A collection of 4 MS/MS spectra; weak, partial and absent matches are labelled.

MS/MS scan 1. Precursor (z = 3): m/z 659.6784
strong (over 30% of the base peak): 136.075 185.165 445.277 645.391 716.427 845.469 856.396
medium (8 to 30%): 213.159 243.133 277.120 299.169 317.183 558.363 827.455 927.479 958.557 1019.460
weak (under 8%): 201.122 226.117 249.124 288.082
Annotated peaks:
317.183,y3 +QGL
445.277,y4 +K
558.363,y5 +L
645.391,y6 +S
716.427,y7 +A
845.469,y8 +E
958.557,y9 +L
213.159,b2 +VL
856.396,b8
1019.460,b9 +Y
299.169,y3-H2O
827.455,y8-H2O
185.165,a2
201.122,SL internal
243.133,LE internal
288.082,DGD internal
136.075,imm(Y)
Possible sequences: {"VLDGDLDQYLEASLKQGL": "50%", "VLDGDIDQYLEASLKQGL": "50%"}
The sequence fits with Ile and with Leu.

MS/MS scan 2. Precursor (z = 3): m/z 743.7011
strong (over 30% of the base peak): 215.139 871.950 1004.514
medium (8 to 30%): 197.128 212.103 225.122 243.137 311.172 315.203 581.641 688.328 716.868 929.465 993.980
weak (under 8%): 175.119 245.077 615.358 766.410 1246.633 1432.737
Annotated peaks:
175.119,y1 +R
615.358,y6
1004.514,y9 +PEY
1246.633,y11 +NK
1432.737,y12 +W
716.868,y12²⁺
766.410,y13²⁺ +V
871.950,y15²⁺ +PN
929.465,y16²⁺ +D
993.980,y17²⁺ +E
243.137,b2 +EL
225.122,b2-H2O
215.139,a2
212.103,PN internal
245.077,ED internal
311.172,PNV internal
Possible sequences: {"ELEDPNVWNKPEYAQALGR": "99%"}

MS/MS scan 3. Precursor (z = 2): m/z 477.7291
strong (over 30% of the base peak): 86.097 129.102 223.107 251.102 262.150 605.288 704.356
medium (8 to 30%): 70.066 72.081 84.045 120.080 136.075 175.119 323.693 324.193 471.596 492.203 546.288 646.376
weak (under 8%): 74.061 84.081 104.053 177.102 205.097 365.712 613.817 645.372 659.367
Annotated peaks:
175.119,y1 +R
262.150,y2 +S
492.203,y4 +DD
605.288,y5 +L
704.356,y6 +V
251.102,b2 +SY
223.107,a2
72.081,imm(V)
86.097,imm(L/I)
136.075,imm(Y)
Possible sequences: {"SYVLDDSR": "99%"}

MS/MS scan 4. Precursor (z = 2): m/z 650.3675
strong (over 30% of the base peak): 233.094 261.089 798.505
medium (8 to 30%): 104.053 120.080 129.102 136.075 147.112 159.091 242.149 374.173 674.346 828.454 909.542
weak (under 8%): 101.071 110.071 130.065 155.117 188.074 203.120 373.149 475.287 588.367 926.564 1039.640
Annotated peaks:
147.112,y1 +K
475.287,y4 +NTI
588.367,y5 +L
798.505,y7 +PI
926.564,y8 +Q
1039.640,y9 +I
261.089,b2 +ME
374.173,b3 +I
129.102,y1-H2O
909.542,y8-NH3
233.094,a2
242.149,IQ internal
101.071,imm(Q)
104.053,imm(M)
Possible sequences: {"MEIQPILNTIK": "99%"}

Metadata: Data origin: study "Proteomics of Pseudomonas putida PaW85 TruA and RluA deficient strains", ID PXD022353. The sample was taken from Pseudomonas putida KT2440. Peptides were produced with trypsin as the protease. The experiment used LTQ Orbitrap XL as its mass spectrometer.